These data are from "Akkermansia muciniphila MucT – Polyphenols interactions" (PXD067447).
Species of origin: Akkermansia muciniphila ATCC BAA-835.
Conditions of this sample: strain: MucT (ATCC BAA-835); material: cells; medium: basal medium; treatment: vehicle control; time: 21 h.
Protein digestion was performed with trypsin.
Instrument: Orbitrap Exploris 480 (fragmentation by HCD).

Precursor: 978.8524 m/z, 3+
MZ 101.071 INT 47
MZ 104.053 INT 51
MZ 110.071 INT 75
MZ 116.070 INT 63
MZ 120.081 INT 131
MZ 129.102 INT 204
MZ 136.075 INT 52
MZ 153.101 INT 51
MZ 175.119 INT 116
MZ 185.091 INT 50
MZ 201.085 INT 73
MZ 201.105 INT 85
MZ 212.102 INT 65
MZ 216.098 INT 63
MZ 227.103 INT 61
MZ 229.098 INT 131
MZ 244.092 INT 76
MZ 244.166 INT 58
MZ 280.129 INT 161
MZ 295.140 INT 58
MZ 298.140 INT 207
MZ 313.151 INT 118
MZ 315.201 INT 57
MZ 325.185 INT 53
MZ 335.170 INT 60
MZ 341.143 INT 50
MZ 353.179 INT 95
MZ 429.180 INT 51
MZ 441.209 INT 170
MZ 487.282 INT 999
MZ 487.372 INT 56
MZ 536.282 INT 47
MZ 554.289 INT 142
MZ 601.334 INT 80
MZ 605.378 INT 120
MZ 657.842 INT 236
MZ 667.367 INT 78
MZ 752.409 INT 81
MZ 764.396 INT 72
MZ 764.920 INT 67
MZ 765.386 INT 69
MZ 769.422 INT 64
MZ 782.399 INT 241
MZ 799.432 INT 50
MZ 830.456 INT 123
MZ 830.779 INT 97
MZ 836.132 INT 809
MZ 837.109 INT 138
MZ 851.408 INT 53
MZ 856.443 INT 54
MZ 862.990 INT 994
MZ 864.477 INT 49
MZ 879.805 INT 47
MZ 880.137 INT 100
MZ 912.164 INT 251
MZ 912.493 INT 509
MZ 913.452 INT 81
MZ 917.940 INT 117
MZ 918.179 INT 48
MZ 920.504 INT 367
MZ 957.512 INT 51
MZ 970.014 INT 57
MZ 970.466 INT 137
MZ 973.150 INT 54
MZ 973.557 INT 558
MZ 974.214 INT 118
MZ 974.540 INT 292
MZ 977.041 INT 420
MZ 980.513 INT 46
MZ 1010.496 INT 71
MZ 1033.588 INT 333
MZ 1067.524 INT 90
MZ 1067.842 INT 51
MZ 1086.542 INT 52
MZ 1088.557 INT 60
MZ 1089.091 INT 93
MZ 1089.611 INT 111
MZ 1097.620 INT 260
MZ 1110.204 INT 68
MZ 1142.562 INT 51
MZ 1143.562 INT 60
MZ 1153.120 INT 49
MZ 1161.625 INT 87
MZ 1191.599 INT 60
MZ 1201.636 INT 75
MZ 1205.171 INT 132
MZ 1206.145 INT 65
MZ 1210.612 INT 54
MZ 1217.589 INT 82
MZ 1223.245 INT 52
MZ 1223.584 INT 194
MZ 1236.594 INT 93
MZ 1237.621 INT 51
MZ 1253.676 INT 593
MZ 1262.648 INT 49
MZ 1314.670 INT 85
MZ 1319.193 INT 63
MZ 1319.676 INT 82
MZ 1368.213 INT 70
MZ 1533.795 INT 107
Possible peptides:
- EAPMPSQQLLDPVVLDLDPRDFAVIR - firm, 99%
Modified residues: none
Precursor neutral mass: 2933.535 Da
Order not fixed by the main ion series: E1-A2, P12-V13, V14-D16, L17-D18, P19-D21, F22-I25
Marked peaks:
| m/z | ion |
|---|---|
| 175.12 | y1 |
| 605.38 | y5 |
| 973.56 | y8 |
| 487.28 | y8++ |
| 601.33 | y10++ |
| 764.92 | y13++ |
| 862.99 | y15++ |
| 920.50 | y16++ |
| 977.04 | y17++ |
| 1033.59 | y18++ |
| 1097.62 | y19++ |
| 1161.63 | y20++ |
| 1205.17 | y21++ |
| 1253.68 | y22++ |
| 1319.19 | y23++ |
| 879.81 | y23+++ |
| 912.16 | y24+++ |
| 201.09 | b2 |
| 298.14 | b3 |
| 429.18 | b4 |
| 536.28 | y9-NH3++ |
| 1089.09 | y19-NH3++ |
| 1153.12 | y20-NH3++ |
| 280.13 | b3-H2O |
| 185.09 | int(PS) |
| 201.11 | int(PM-CO) |
| 216.10 | int(SQ) |
| 229.10 | int(PM) |
| 295.14 | int(PSQ-H2O) |
| 313.15 | int(PSQ) |
| 441.21 | int(PSQQ) |
| 101.07 | immonium Q |
| 104.05 | immonium M |
| 120.08 | immonium F |
| 880.14 | y23+++ 13C |
| 912.49 | y24+++ 13C |